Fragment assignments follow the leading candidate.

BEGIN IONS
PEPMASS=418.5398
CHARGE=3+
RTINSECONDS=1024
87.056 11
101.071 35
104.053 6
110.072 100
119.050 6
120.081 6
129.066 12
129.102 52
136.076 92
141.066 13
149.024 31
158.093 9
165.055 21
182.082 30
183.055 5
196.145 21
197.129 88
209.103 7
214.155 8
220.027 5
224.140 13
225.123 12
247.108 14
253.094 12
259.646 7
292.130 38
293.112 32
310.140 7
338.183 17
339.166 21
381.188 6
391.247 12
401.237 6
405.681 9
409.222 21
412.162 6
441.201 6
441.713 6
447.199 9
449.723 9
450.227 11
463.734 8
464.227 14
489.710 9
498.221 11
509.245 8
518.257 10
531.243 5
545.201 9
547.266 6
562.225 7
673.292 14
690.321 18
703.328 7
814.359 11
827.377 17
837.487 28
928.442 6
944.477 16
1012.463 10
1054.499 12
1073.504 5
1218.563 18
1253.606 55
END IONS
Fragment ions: y1 +Y = 182.08, y2 +Q = 310.14, y3 +H = 447.20, y4 +D = 562.23, y5 +K = 690.32, y6 +H = 827.38, y8 +NA = 1012.46, b8 = 944.48, y2-H2O = 292.13, y2-NH3 = 293.11, y4-NH3 = 545.20, y5-NH3 = 673.29, y6-NH3++ = 405.68, y7-NH3++ = 441.20, y8-NH3++ = 498.22, b2-H2O = 224.14, b2-NH3 = 225.12, b3-H2O = 338.18, b3-NH3 = 339.17, b4-H2O = 409.22, b5-NH3 = 547.27, b8-H2O++ = 463.73, b8-NH3++ = 464.23, a1 = 101.07, a2 = 214.16, prec = 1253.61, AH internal = 209.10, DH internal = 253.09, HKD internal = 381.19, KDHQ internal = 509.25, N immonium = 87.06, H immonium = 110.07, Y immonium = 136.08
Sequence: QLNAHKDHQY (prob. 99%)
Chemical formula: C54H80N18O17 | Theoretical neutral mass: 1252.5949 Da | Cleavages seen: 7 of 9 | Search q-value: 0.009 | Taxon: Homo sapiens | Order not shown by the fragments: Q1-L2, N3-A4

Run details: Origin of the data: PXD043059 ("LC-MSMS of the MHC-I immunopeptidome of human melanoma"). The origin of the sample is Homo sapiens. The sample: extract: MHC class I immunoprecipitated peptides. Keep in mind that nobody digested this sample with a protease before measuring it. Which instrument? orbitrap.